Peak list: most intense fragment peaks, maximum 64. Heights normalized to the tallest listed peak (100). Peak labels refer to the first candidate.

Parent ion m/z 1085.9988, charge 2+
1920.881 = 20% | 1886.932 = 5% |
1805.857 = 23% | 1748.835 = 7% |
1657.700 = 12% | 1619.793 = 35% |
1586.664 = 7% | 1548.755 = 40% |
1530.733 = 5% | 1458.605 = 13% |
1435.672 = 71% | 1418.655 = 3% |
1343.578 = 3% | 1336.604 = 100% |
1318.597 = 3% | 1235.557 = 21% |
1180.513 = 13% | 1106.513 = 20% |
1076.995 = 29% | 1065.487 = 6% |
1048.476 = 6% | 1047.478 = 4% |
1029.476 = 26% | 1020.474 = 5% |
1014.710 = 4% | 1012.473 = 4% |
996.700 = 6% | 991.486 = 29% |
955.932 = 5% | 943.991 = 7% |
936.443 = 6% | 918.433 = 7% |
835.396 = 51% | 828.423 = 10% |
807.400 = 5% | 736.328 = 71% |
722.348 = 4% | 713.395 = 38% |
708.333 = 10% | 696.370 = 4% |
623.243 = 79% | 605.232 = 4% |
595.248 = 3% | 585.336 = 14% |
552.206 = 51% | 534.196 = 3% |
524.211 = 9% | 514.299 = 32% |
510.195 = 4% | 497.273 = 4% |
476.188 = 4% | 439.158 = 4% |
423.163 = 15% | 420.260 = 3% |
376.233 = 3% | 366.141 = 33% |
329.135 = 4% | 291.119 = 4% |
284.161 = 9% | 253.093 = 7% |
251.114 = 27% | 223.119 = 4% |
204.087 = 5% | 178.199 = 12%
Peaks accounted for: y4 514.30; y5 +A 585.34; y6 +Q 713.40; y7 +D 828.42; y8 +Y 991.49; y9 +D 1106.51; y10 +E 1235.56; y11 +T 1336.60; y12 +V 1435.67; y13 +L 1548.76; y14 +A 1619.79; y15 +E 1748.84; y16 +G 1805.86; y17 +D 1920.88; y18^2 +H 1029.48; b2 +(+42.01)-AH 251.11; b3 +D 366.14; b4 +G 423.16; b5 +E 552.21; b6 +A 623.24; b7 +L 736.33; b8 +V 835.40; b9 +T 936.44; b10 +E 1065.49; b11 +D 1180.51; b12 +Y 1343.58; b13 +D 1458.61; b14 +Q 1586.66; b15 +A 1657.70; b17^2 +PR 955.93; b18^2 +L 1012.47; y4-NH3 497.27; y6-NH3 696.37; y11-H2O 1318.60; y12-NH3 1418.66; y13-H2O 1530.73; y18-H2O^2 1020.47; b5-H2O 534.20; b6-H2O 605.23; b9-H2O 918.43; b10-H2O 1047.48; a2 223.12; a5 524.21; a6 595.25; a7 708.33; a8 807.40; prec-H2O^2 1077.00; HD internal 253.09; HDGE internal 439.16
Peptide call: (+42.01)-AHDGEALVTEDYDQAPRLE [very strong]
Modified residues: acetylation on the N-terminus
Error: +0.7 ppm
Explained intensity: 93%
Precursor neutral mass: 2169.983 Da

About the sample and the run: The sample derives from Physcomitrium patens. The sample: material: gametophore; extract: endogenous peptides. These are peptides measured without any protease digest. Instrument = Q Exactive HF; fragmentation = HCD.